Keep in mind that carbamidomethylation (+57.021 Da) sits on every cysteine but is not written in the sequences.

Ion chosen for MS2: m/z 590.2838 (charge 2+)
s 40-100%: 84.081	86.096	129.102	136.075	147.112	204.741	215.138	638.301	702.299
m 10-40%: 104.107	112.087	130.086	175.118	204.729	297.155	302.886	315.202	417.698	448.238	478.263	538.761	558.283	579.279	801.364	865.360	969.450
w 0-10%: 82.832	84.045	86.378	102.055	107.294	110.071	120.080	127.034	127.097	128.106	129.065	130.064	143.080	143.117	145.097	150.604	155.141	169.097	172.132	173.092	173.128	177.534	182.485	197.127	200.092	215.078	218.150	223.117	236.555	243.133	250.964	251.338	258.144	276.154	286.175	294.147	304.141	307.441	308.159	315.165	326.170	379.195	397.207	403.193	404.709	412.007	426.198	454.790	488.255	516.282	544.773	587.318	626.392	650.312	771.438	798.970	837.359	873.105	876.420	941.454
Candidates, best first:
  M(ox)RPWDYPAK [firm]
Mods: oxidation on M1
Chemical formula: C54H78N14O14S
Theoretical neutral mass: 1178.5543 Da
Precursor error: -1.0 ppm
Share of listed intensity explained: 41%
Backbone bonds with an ion: 5 of 8
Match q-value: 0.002
Protein match: Small ribosomal subunit protein mS34 (Mrps34, Q9JIK9)
Measured neutral mass: 1178.553 Da
Annotated peaks: 147.112 [y1 +K], 218.150 [y2 +A], 315.202 [y3 +P], 478.263 [y4 +Y], 876.420 [y7 +PWD], 304.141 [b2 +M(ox)R], 702.299 [b5 +PWD], 865.360 [b6 +Y], 129.102 [y1-H2O], 130.086 [y1-NH3], 638.301 [b5-CH4SO], 801.364 [b6-CH4SO], 969.450 [b8-CH4SO], 558.283 [parent-CH4SO²⁺], 84.081 [immonium K-NH3], 112.087 [immonium R-NH3], 136.075 [immonium Y]

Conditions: Sampled organism(s): Mus musculus. Recorded for this sample: genotype: wild type; treatment: anti-DBT antibody pull-down. The protease here was trypsin. Instrument used: Q Exactive. Fragmentation used: HCD.